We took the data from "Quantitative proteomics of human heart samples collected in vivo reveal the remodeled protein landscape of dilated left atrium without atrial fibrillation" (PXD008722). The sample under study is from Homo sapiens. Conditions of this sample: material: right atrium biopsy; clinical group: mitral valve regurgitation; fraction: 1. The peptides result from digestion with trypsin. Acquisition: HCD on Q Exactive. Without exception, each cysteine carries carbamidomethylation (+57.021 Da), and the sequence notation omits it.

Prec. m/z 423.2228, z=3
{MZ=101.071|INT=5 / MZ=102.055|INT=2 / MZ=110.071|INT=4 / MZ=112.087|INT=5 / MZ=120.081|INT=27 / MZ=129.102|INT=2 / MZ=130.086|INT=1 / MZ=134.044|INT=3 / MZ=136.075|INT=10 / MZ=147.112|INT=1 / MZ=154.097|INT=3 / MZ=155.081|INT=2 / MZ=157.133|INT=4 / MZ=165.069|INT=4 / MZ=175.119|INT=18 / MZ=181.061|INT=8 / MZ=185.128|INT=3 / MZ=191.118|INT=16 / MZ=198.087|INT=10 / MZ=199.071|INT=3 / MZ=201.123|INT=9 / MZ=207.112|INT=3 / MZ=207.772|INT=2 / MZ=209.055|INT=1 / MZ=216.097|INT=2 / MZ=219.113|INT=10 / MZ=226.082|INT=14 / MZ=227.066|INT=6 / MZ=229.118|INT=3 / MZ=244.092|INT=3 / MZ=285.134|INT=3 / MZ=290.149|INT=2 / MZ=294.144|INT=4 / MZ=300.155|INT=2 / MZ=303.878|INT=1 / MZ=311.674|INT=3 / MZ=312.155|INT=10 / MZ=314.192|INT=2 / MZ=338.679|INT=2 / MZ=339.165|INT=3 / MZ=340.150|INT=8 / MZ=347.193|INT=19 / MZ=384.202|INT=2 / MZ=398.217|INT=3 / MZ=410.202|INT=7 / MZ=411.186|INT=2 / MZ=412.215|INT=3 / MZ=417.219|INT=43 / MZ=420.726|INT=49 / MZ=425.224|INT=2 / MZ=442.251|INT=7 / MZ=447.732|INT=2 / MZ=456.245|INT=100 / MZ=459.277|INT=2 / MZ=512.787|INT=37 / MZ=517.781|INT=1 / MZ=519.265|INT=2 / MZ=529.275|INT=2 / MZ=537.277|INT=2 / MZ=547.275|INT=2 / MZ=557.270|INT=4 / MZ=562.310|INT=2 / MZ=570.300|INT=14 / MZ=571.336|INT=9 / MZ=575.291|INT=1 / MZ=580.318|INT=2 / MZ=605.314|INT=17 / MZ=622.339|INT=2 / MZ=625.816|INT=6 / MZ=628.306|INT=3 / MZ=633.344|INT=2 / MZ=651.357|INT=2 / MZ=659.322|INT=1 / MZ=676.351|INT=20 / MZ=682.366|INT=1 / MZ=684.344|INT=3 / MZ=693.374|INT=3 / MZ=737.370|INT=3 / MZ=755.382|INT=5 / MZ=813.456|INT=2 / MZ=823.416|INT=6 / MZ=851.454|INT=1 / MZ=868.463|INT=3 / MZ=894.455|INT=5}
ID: QDIAFAYQRR - high
Mods: none; Chemical formula: C56H86N18O16; Error: -0.3 ppm; Bonds covered: 8 of 9; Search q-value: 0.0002; From protein: Annexin A2 (ANXA2, P07355); Location: 69-78; Observed mass: 1266.647 Da; Residues whose order the peaks leave open: Q8-R9
Fragment matches: y1 at 175.119, y3 at 459.277, y4 at 622.339, y4++ at 311.674, y5 at 693.374, y5++ at 347.193, y6++ at 420.726, y7++ at 456.245, y8++ at 512.787, y9++ at 570.300, b2 at 244.092, b9++ at 547.275, y2-NH3 at 314.192, y3-NH3 at 442.251, y4-NH3 at 605.314, y5-NH3 at 676.351, y5-NH3++ at 338.679, y6-NH3 at 823.416, y6-NH3++ at 412.215, y7-NH3 at 894.455, y7-NH3++ at 447.732, b2-H2O at 226.082, b2-NH3 at 227.066, b3-H2O at 339.165, b3-NH3 at 340.150, b4-H2O at 410.202, b4-NH3 at 411.186, b5-H2O at 557.270, b6-H2O at 628.306, a1 at 101.071, a2 at 216.097, prec-H2O+++ at 417.219, internal IA-CO at 157.133, internal IA at 185.128, internal AF-CO at 191.118, internal DI-CO at 201.123, internal AF at 219.113, internal DI at 229.118, internal AFA at 290.149, internal DIA at 300.155, internal AYQR at 519.265, immonium R-NH3 at 112.087, immonium F at 120.081, immonium Y at 136.075